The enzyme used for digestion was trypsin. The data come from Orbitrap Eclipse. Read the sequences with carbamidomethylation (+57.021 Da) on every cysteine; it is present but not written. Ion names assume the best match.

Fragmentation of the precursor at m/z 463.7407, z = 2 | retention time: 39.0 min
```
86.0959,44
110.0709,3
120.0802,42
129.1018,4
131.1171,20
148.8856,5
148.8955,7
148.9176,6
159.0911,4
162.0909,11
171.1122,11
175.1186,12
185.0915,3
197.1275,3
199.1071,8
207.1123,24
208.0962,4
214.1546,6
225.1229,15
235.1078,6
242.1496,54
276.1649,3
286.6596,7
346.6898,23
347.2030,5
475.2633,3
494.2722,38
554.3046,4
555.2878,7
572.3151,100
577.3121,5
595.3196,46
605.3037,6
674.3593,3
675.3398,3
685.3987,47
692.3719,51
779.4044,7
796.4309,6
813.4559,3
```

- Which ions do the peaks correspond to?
  imm. F (120.0802), int PT-CO (171.1122), y1+ (175.1186), int SP (185.0915), int PT (199.1071), a2+ (207.1123), b2+ (235.1078), y2+ (276.1649), y6++ (346.6898), y3+ (347.2030), y4+ (494.2722), y5-H2O+ (577.3121), y5+ (595.3196), y6-H2O+ (674.3593), y6-NH3+ (675.3398), y6+ (692.3719), y7+ (779.4044)

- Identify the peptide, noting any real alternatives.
  FSPTFATR (confidence 0.99)
Likely co-fragmented peptide: LQIPSNVR, charge 2, m/z 463.78; its peaks: b2+ (242.1496), y4+ (475.2633), y5+ (572.3151), y6+ (685.3987), y7+ (813.4559)